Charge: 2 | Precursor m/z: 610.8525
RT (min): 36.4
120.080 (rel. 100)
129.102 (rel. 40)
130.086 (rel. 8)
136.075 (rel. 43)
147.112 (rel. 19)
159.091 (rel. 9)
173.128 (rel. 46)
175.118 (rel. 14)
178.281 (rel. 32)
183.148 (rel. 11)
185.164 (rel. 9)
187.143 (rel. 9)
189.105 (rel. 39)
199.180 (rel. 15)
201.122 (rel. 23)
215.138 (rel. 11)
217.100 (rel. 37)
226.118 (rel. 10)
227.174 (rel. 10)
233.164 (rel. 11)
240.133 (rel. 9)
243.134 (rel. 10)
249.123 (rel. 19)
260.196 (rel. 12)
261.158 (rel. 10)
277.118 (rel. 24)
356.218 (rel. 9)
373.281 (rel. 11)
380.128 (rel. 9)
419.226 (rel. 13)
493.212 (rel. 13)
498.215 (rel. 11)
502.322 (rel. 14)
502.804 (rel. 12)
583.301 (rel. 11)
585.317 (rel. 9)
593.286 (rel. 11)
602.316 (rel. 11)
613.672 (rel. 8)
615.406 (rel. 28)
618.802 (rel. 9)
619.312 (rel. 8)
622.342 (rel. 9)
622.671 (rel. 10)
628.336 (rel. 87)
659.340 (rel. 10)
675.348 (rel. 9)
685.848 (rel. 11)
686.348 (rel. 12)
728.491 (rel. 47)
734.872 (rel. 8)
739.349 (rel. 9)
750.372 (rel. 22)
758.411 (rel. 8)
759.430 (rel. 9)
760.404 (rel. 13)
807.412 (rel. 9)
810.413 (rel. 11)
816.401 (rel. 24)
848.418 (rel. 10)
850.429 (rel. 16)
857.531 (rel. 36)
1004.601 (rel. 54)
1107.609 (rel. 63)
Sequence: ICFELLELLK
Confidence: 99%
PTMs: none; Formula: C58H97N11O15S; Error: +1.5 ppm; Intensity explained: 52%; Backbone bonds with an ion: 9 of 9; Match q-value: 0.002; From protein: Splicing factor 3B subunit 1 (Sf3b1, Q99NB9); Position in protein: 1058-1067; Protein's organism: Mus musculus; Measured neutral mass: 1219.690 Da; Residues the ladder does not order: none
Fragment annotation: 147.112: y1, 260.196: y2, 373.281: y3, 502.322: y4, 615.406: y5, 728.491: y6, 857.531: y7, 1004.601: y8, 502.804: y8(2+), 1107.609: y9, 217.100: b2, 493.212: b4, 848.418: b7, 129.102: y1-H2O, 130.086: y1-NH3, 189.105: a2, 199.180: internal LL-CO, 215.138: internal EL-CO, 227.174: internal LL, 243.134: internal EL, 249.123: internal FE-CO, 277.118: internal FE, 356.218: internal ELL, 380.128: internal CFE, 120.080: imm(F)

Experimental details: Taxonomy: Mus musculus. The sample: material: chromatoid body from testis; genotype: Smg6 germ-cell conditional knockout (Ngn3-Cre); extract: DDX4 immunoprecipitation (chromatoid body isolation). Digestion of the proteins employed trypsin. Fragmentation was carried out by HCD, with LTQ Orbitrap Elite as the instrument.